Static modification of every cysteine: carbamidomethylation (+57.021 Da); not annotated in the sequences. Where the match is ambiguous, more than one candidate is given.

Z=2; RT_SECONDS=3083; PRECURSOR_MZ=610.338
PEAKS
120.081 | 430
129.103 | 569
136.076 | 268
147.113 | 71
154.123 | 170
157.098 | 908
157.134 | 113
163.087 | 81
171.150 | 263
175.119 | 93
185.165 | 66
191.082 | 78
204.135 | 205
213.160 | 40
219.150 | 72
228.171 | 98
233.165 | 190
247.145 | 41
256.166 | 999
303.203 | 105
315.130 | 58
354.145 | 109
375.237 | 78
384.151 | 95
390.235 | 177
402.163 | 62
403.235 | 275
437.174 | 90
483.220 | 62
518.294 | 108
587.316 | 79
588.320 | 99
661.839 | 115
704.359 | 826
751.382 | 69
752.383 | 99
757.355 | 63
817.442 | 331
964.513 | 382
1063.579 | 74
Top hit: (carb)-LVFLGEQSVGK
Certainty: fairly confident, 85%
Modified residues: carbamylation on the N-terminus; Share of listed intensity explained: 72%; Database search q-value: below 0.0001; Order taken from the database: G5-E6
Assignments:
120.081 → imm. F
129.103 → a1
147.113 → y1
157.098 → b1
204.135 → y2
219.150 → internal-VF-CO
228.171 → a2
247.145 → internal-VF
256.166 → b2
303.203 → y3
315.130 → internal-GEQ
375.237 → a3
390.235 → y4
402.163 → internal-GEQS
403.235 → b3
518.294 → y5
704.359 → y7
817.442 → y8
964.513 → y9
1063.579 → y10

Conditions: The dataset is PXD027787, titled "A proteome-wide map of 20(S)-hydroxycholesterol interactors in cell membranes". The sample was prepared from Mus musculus. Conditions of this sample: strain: NIH3T3; material: cell lysate; extract: biotinylated 20(S)-hydroxycholesterol probe pulldown. The peptides result from digestion with trypsin. Peptide fragmentation: HCD.